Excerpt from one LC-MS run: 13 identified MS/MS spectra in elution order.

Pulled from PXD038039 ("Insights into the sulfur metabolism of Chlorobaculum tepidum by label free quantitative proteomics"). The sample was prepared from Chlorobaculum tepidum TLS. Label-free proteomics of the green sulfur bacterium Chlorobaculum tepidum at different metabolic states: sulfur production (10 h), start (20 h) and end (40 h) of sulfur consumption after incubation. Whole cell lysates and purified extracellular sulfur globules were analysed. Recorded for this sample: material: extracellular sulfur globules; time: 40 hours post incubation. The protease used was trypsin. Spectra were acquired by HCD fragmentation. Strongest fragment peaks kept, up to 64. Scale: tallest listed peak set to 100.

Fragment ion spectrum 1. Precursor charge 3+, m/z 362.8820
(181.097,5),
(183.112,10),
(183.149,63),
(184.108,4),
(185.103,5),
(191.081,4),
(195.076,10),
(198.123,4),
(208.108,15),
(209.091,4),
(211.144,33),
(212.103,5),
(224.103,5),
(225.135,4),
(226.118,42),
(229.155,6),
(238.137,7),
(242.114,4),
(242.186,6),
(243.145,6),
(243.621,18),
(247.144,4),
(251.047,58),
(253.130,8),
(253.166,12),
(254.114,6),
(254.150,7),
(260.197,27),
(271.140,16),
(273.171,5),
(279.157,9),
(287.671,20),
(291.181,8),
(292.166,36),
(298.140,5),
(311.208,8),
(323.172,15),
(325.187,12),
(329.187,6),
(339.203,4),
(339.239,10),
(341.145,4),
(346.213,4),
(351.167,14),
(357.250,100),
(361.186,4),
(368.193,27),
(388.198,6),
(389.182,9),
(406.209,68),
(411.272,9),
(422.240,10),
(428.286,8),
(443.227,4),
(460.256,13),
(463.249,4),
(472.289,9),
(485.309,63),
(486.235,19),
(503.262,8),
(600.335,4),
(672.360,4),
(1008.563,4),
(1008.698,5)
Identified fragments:
y2 +LK 260.20
y3 +P 357.25
y4 +A 428.29
y5 +G 485.31
b2 +YK 292.17
b3 +N 406.21
b4 +P 503.26
y2-18 242.19
y3-18 339.24
b3-18 388.20
b3-17 389.18
b4-17 486.24
b4-17(2+) 243.62
int. GAP 226.12
int. PVG 254.15
int. PVGA 325.19
int. GAPL 339.20
int. NPVG 368.19
int. PVGAP 422.24
Putative peptide: YKNPVGAPLK, 99%
Matched intensity: 52% | Bond coverage: 7 of 9 | Protein: START domain-containing protein (CT1170, Q8KD84) | Protein's organism: Chlorobaculum tepidum | Stretches of unproven order: Y1-K2, L9-K10

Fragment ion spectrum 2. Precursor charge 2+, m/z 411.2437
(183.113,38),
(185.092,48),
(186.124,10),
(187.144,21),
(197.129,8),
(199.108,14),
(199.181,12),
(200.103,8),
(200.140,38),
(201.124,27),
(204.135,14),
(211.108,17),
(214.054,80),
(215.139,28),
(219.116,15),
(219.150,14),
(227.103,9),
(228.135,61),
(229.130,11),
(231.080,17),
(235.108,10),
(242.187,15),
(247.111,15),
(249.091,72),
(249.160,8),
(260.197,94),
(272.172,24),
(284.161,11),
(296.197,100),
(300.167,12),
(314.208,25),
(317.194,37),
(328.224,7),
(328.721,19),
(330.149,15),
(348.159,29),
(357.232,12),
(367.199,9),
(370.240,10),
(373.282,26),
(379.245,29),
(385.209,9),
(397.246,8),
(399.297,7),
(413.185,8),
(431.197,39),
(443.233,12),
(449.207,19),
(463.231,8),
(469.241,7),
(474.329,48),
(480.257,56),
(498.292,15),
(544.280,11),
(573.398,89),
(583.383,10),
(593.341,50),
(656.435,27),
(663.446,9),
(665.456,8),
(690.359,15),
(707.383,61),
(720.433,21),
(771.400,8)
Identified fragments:
y2 +IK 260.20
y3 +I 373.28
y4 +T 474.33
y5 +V 573.40
y6 +M[Oxidation] 720.43
b2 +TM[Oxidation] 249.09
b3 +V 348.16
b4 +T 449.21
y2-18 242.19
y6-64 656.44
b2-64 185.09
b2-18 231.08
b3-64 284.16
b3-18 330.15
b4-64 385.21
b4-18 431.20
b5-64 498.29
b5-18 544.28
prec-64(2+) 379.25
int. VTI-18 296.20
int. VTI 314.21
int. TII 328.22
Putative peptide: TM[Oxidation]VTIIK, 99%
Matched intensity: 48% | Bond coverage: 5 of 6 | Protein: Phosphate-specific transport system accessory protein PhoU (phoU, Q8KDZ4) | Protein's organism: Chlorobaculum tepidum | Stretches of unproven order: I6-K7

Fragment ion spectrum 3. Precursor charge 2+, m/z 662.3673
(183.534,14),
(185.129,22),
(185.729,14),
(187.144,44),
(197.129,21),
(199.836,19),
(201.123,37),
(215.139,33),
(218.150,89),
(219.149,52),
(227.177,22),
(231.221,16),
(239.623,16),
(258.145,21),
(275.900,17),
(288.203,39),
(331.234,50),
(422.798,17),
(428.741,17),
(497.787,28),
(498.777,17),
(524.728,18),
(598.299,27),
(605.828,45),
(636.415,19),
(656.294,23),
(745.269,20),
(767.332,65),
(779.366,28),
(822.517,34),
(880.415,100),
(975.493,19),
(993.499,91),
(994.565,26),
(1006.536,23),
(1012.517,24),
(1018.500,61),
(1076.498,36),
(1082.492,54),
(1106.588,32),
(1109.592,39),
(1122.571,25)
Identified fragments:
y2 +AK 218.15
y3 +L 331.23
y7 822.52
y9 +GD 994.57
y9(2+) 497.79
y10 +D 1109.59
y11(2+) +T 605.83
b2 +LT 215.14
b7 767.33
b8 +I 880.42
b9 +I 993.50
b10 +L 1106.59
y2-17 201.12
b2-18 197.13
b9-18 975.49
a2 187.14
int. LA 185.13
int. II 227.18
Putative peptide: LTDGDHQIILAK, 99%
Matched intensity: 56% | Bond coverage: 8 of 11 | Protein: DNA gyrase subunit A (gyrA, Q8KG27) | Protein's organism: Chlorobaculum tepidum | Stretches of unproven order: G4-D5, H6-Q7, A11-K12

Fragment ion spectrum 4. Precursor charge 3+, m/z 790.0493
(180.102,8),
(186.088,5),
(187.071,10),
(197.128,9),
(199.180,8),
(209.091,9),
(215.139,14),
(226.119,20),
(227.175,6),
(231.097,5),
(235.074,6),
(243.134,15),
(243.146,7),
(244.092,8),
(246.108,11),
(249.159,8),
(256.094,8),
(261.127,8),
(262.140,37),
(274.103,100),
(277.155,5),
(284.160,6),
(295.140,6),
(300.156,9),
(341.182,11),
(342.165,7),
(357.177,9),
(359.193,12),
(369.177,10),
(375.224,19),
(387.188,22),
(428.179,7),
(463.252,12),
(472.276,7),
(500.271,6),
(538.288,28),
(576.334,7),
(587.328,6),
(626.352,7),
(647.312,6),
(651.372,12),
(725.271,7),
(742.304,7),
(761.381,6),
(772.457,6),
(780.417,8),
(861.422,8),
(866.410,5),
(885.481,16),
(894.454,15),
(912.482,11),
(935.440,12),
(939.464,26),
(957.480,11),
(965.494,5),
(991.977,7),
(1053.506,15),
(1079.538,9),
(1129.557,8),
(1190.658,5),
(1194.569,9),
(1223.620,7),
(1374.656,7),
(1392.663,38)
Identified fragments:
y2 +DK 262.14
y3 +I 375.22
y4 +Y 538.29
y5 +L 651.37
y6 +E 780.42
y7 +N 894.45
y8 +A 965.49
y9 +N 1079.54
y10 +D 1194.57
y12 +PT 1392.66
y15(2+) +SNK 861.42
b3 +SGE 274.10
b4 +L 387.19
b5 +L 500.27
b6 +M[Oxidation] 647.31
y12-18 1374.66
b3-18 256.09
b4-18 369.18
b9-64 912.48
a3 246.11
a4 359.19
a5 472.28
int. NA 186.09
int. GE 187.07
int. LL-28 199.18
int. EL-28 215.14
int. LL 227.18
int. M[Oxidation]S 235.07
int. EL 243.13
int. NK 243.15
int. NE 244.09
int. LY-28 249.16
int. LM[Oxidation] 261.13
int. LY 277.16
int. GEL 300.16
int. NEL 357.18
int. PTDN 428.18
Putative peptide: SGELLM[Oxidation]SNKPTDNANELYIDK, 99%
Matched intensity: 67% | Bond coverage: 14 of 20 | Protein: Sodium:solute symporter family protein (CT1806, Q8KBI1) | Protein's organism: Chlorobaculum tepidum | Stretches of unproven order: S1-E3, S7-K9, P10-T11, D20-K21

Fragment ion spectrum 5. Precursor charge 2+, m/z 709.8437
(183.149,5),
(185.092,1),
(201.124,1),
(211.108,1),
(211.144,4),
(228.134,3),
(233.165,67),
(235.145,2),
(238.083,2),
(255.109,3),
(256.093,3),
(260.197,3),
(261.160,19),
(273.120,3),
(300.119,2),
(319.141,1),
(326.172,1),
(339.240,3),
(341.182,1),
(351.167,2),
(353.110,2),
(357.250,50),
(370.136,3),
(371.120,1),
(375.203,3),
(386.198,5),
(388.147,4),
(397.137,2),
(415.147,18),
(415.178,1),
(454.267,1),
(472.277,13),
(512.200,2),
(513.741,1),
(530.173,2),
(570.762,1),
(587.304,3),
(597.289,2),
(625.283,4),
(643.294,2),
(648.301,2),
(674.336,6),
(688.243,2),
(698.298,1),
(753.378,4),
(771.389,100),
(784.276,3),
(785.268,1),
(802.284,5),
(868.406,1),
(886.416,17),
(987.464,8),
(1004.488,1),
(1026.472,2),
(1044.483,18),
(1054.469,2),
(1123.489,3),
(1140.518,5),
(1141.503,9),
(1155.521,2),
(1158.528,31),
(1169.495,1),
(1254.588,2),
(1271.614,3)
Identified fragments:
y2 +LK 260.20
y3 +P 357.25
y4 +D 472.28
y5 +D 587.30
y6 +S 674.34
y7 +P 771.39
y7(2+) 386.20
y8 +D 886.42
y9 +T 987.46
y10 +G 1044.48
y11 +N 1158.53
y12 +L 1271.61
b2 +FL 261.16
b3 +N 375.20
b6 +GTD 648.30
y3-18 339.24
y4-18 454.27
y7-18 753.38
y8-18 868.41
y10-18 1026.47
y10-18(2+) 513.74
y11-18 1140.52
y11-17 1141.50
y11-18(2+) 570.76
a2 233.17
int. PL-28 183.15
int. PS 185.09
int. PL 211.14
int. LN 228.13
int. NGT-18 255.11
int. NGT 273.12
int. DPS 300.12
int. DPL 326.17
int. NGTD 388.15
int. DPSD 415.15
int. PSDDP 512.20
int. PSDDPL 625.28
Putative peptide: FLNGTDPSDDPLK, 99%
Matched intensity: 89% | Bond coverage: 11 of 12 | Stretches of unproven order: L12-K13

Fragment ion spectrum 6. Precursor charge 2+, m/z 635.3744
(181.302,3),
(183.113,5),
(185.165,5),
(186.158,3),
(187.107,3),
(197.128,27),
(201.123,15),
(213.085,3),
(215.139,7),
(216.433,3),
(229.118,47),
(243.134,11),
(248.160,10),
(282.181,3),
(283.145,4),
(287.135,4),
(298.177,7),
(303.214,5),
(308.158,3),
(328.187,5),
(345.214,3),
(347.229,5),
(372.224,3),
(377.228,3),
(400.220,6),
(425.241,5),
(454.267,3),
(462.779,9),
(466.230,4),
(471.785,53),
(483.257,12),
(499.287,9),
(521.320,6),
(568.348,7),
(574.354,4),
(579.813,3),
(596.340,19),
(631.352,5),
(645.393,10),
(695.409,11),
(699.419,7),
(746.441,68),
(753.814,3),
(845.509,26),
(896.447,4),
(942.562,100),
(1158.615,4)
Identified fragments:
y2 +TK 248.16
y3 +V 347.23
y5 +NI 574.35
y6 +A 645.39
y7 +T 746.44
y8 +V 845.51
y9 +P 942.56
y9(2+) 471.79
y10(2+) +V 521.32
b2 +LD 229.12
b3 +V 328.19
b4 +P 425.24
y9-18(2+) 462.78
a2 201.12
int. VP 197.13
int. TAN 287.14
int. PVT 298.18
int. TANI 400.22
int. PVTAN 483.26
int. PVTANI 596.34
Putative peptide: LDVPVTANIVTK, 99%
Matched intensity: 77% | Bond coverage: 8 of 11 | Protein: Ferric siderophore receptor, putative, TonB receptor family (CT1953, Q8KB41) | Protein's organism: Chlorobaculum tepidum | Stretches of unproven order: L1-D2, N8-I9, T11-K12

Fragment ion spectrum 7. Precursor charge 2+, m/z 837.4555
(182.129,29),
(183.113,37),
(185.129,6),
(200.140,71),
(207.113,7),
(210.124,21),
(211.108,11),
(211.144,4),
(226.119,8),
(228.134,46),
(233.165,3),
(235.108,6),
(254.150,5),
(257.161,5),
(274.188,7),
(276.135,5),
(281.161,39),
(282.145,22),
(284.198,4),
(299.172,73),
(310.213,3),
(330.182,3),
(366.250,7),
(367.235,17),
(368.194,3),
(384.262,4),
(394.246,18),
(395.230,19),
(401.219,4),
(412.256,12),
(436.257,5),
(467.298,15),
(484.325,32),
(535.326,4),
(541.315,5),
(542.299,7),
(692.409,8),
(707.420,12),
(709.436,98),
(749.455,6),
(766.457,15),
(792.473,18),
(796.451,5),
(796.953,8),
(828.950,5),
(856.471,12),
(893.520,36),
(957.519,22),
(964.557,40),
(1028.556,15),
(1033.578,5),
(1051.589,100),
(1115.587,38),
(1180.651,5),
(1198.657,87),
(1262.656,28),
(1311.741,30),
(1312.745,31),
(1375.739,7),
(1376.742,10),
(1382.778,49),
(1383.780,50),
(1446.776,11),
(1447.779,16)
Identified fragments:
y2 +VR 274.19
y4 +PI 484.33
y6 +PQ 709.44
y7 +M[Oxidation] 856.47
y8 +T 957.52
y9 +A 1028.56
y10 +S 1115.59
y11 +F 1262.66
y12 +L 1375.74
y13 +A 1446.78
b2 +QV 228.13
b3 +A 299.17
b4 +L 412.26
y2-17 257.16
y4-17 467.30
y6-17 692.41
y7-64 792.47
y8-64 893.52
y9-64 964.56
y10-64 1051.59
y11-64 1198.66
y12-64 1311.74
y13-64 1382.78
b2-18 210.12
b2-17 211.11
b3-18 281.16
b3-17 282.15
b4-18 394.25
b4-17 395.23
b5-18 541.32
b5-17 542.30
a2 200.14
a4 384.26
prec-17(2+) 828.95
int. AL 185.13
int. FS-28 207.11
int. PI 211.14
int. PQ 226.12
int. FS 235.11
int. VAL 284.20
int. PIV 310.21
int. PQPI 436.26
int. PQPIV 535.33
y12-64 M+1 1312.75
y12 M+1 1376.74
y13-64 M+1 1383.78
y13 M+1 1447.78
Putative peptide: QVALFSATM[Oxidation]PQPIVR, 99%
Matched intensity: 87% | Bond coverage: 10 of 14 | Protein: ATP-dependent RNA helicase DeaD (deaD-1, Q8KET5) | Protein's organism: Chlorobaculum tepidum | Stretches of unproven order: Q1-V2, P10-Q11, P12-I13, V14-R15

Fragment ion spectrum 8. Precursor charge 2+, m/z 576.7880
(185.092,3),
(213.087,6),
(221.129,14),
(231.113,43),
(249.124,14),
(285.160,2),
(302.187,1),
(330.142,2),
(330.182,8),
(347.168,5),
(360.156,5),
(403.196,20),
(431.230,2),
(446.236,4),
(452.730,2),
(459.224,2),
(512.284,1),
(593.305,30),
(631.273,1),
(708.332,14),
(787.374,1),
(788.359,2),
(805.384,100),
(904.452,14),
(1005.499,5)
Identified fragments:
y3 +GDR 347.17
y4 +V 446.24
y5 +F 593.31
y6 +D 708.33
y7 +P 805.38
y7(2+) 403.20
y8 +V 904.45
y8(2+) 452.73
y9 +T 1005.50
b2 +FT 249.12
y3-17 330.14
y7-18 787.37
y7-17 788.36
b2-18 231.11
b3-18 330.18
a2 221.13
int. PD-28 185.09
int. PD 213.09
int. PDF 360.16
int. VPDF 459.22
int. PDFVGD 631.27
Putative peptide: FTVPDFVGDR, 99%
Matched intensity: 98% | Bond coverage: 7 of 9 | Protein: Sodium:solute symporter family protein (CT1806, Q8KBI1) | Protein's organism: Chlorobaculum tepidum | Stretches of unproven order: G8-R10

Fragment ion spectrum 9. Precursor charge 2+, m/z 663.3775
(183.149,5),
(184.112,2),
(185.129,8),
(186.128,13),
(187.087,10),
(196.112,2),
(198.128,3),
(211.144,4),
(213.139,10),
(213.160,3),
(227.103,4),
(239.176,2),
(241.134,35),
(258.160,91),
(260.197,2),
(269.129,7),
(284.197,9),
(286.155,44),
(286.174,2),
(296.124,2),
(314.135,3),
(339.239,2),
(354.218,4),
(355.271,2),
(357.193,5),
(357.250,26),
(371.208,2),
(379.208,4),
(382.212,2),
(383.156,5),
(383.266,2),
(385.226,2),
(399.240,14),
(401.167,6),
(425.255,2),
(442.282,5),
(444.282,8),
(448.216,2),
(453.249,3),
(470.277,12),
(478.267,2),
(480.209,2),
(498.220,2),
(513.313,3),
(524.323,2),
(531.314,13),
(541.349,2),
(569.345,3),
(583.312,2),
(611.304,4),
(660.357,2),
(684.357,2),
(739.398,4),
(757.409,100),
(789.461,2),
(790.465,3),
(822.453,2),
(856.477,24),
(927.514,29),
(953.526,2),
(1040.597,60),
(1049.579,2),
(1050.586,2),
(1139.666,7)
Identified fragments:
y2 +IK 260.20
y3 +P 357.25
y4 +S 444.28
y5 +S 531.31
y6 +E 660.36
y7 +P 757.41
y7(2+) 379.21
y8 +V 856.48
y9 +A 927.51
y10 +L 1040.60
y11 +V 1139.67
b2 +WV 286.16
b3 +L 399.24
b4 +A 470.28
b5 +V 569.35
y3-18 339.24
y7-18 739.40
a2 258.16
a4 442.28
a5 541.35
int. PI-28 183.15
int. LA 185.13
int. PI 211.14
int. VL 213.16
int. PE 227.10
int. VLA 284.20
int. PES-18 296.12
int. PES 314.14
int. VLAV 383.27
int. PESS 401.17
int. PESSP 498.22
int. PESSPI 611.30
Putative peptide: WVLAVPESSPIK, 99%
Matched intensity: 78% | Bond coverage: 10 of 11 | Protein: ATP phosphoribosyltransferase (hisG, Q8KB10) | Protein's organism: Chlorobaculum tepidum | Stretches of unproven order: I11-K12

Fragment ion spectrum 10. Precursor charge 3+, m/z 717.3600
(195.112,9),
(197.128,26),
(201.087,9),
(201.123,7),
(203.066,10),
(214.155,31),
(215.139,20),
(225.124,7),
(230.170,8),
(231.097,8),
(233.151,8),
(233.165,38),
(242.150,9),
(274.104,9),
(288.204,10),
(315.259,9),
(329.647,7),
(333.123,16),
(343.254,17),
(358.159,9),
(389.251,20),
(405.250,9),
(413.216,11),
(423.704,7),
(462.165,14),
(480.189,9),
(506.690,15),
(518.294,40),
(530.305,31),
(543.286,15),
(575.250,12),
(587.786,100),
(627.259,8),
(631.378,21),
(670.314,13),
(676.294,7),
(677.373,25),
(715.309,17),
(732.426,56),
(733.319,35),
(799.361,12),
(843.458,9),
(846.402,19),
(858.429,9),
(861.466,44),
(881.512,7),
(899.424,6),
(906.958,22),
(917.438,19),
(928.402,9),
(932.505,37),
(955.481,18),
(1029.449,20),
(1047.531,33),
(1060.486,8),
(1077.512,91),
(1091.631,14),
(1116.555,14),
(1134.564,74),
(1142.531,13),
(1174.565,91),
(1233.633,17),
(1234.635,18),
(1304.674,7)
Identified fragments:
y2 +IR 288.20
y3 +T 389.25
y4 +E 518.29
y5 +L 631.38
y6 +T 732.43
y7 +E 861.47
y8 +A 932.51
y9 +D 1047.53
y10 +S 1134.56
y11 +V 1233.63
y12 +A 1304.67
b3 +M[Oxidation]GQ 333.12
b4 +E 462.17
b5 +I 575.25
b6 +T 676.29
b7 +G 733.32
b8 +I 846.40
b9 +A 917.44
y7-18 843.46
y10-18 1116.56
b7-18 715.31
b9-18 899.42
int. SDA 274.10
y11 M+1 1234.64
Putative peptide: M[Oxidation]GQEITGIAVSDAETLETIR, 99%
Matched intensity: 41% | Bond coverage: 16 of 19 | Protein: Threonine synthase (thrC, Q8KAW6) | Protein's organism: Chlorobaculum tepidum | Stretches of unproven order: M1-Q3, I19-R20
Probably co-isolated: QLPPPLYTVITEEGAEHEK (3+, m/z 717.70): b2 242.15, y3 413.22, y6 670.31, y7 799.36, y8 928.40, y9 1029.45, y10 1142.53

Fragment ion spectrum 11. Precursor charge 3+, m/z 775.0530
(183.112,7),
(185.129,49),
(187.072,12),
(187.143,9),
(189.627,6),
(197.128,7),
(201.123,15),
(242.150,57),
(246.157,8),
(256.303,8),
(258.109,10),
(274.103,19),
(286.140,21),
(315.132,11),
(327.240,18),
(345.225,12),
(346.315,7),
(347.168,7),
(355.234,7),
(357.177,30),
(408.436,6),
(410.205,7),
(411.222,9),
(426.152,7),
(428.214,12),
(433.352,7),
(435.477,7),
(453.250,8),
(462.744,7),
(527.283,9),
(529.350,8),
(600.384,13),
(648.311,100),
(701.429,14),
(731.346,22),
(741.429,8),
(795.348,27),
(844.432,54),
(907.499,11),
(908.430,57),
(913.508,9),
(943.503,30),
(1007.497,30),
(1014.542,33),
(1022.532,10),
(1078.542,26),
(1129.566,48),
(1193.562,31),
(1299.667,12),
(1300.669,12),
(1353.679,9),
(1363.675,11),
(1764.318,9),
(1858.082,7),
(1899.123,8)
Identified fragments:
y2 +AR 246.16
y3 +V 345.23
y5 +AI 529.35
y6 +A 600.38
y7 +T 701.43
y10 +TEM[Oxidation] 1078.54
y13 +SST 1353.68
b3 +TGD 274.10
y9-64 913.51
Putative peptide: TGDIAAAGEAISSTTEM[Oxidation]TAAIVAR, 90%
Matched intensity: 12% | Bond coverage: 8 of 23 | Protein: 3-isopropylmalate dehydrogenase (leuB, P59028) | Protein's organism: Chlorobaculum tepidum | Stretches of unproven order: T1-D3, I4-I11, S12-T14, T15-M17, A20-I21, A23-R24
Probably co-isolated: LAGLDAVIM[Oxidation]PGFGDR (2+, m/z 774.40): b2 185.13, b3 242.15, y3 347.17, b4 355.23, y6 648.31, y7 795.35, y8 908.43, y9 1007.50, y11 1193.56, y13 1363.68

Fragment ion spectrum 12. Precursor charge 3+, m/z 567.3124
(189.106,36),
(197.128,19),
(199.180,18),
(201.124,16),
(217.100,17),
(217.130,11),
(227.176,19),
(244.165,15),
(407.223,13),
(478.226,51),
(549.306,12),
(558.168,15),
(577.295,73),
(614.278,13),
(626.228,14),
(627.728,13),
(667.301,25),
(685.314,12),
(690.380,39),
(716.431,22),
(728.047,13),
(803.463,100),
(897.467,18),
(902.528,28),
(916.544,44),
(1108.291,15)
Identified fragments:
y4 478.23
y5 +V 577.30
y6 +L 690.38
y7 +I 803.46
y8 +V 902.53
b6 685.31
b8 +LV 897.47
b6-18 667.30
int. IL-28 199.18
int. VT 201.12
int. IL 227.18
Putative peptide: EEVNNVLVILVTSDR, 90%
Matched intensity: 60% | Bond coverage: 6 of 14 | Protein: ATP synthase gamma chain (atpG, Q8KAW9) | Protein's organism: Chlorobaculum tepidum | Stretches of unproven order: E1-V6, T12-R15

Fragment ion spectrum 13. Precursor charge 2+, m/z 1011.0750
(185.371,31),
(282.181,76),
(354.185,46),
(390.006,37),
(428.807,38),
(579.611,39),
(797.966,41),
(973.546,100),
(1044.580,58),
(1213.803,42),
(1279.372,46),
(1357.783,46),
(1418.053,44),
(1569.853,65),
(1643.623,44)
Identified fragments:
y8 973.55
y9 +A 1044.58
y12 +TVL 1357.78
y14 +PD 1569.85
b3 +LPA 282.18
Putative peptide: LPAIGPDTVLAPIQPYLSR, 90%
Matched intensity: 46% | Bond coverage: 5 of 18 | Protein: Light-independent protochlorophyllide reductase subunit N (bchN, Q9F716) | Protein's organism: Chlorobaculum tepidum | Stretches of unproven order: L1-A3, I4-G5, P6-D7, T8-L10, P12-R19